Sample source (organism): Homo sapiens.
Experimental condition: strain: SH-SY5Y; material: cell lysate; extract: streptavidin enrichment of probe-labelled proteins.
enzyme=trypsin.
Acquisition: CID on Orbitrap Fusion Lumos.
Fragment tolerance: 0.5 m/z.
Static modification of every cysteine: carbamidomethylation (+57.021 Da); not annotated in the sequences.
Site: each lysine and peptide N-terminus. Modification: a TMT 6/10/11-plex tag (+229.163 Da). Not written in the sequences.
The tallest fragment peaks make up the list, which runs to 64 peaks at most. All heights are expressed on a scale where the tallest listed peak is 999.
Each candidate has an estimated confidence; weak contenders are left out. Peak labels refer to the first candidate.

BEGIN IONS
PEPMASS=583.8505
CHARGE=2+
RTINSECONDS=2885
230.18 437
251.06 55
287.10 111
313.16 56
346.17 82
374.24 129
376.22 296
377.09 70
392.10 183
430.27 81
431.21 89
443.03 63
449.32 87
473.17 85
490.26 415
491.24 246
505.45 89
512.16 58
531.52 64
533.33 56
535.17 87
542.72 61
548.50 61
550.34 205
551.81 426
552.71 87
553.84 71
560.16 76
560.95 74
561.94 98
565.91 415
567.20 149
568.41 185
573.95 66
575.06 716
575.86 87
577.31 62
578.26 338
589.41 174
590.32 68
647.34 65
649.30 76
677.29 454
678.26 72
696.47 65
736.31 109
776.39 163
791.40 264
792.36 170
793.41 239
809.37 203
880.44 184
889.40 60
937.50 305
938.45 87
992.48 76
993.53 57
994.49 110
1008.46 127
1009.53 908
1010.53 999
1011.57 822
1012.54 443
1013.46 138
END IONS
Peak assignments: {"376.22": "y1", "490.26": "y2", "589.41": "y3", "736.31": "y4", "793.41": "y5", "880.44": "y6", "287.10": "b1", "374.24": "b2", "431.21": "b3", "578.26": "b4", "677.29": "b5", "791.40": "b6", "473.17": "y2-NH3", "776.39": "y5-NH3", "560.16": "b4-H2O", "346.17": "a2", "649.30": "a5", "575.06": "parent-H2O++", "377.09": "y1 M+1", "590.32": "y3 M+1", "678.26": "b5 M+1", "792.36": "b6 M+1"}
Best match: GSGFVNK [0.99]
Chemical formula: C47[13C]8H89N11[15N]2O14
Monoisotopic mass: 1165.6861 Da
Mass error: +0.3 ppm
Matched intensity: 35%
Cleavages seen: 6 of 6
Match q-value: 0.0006
Observed mass: 1165.686 Da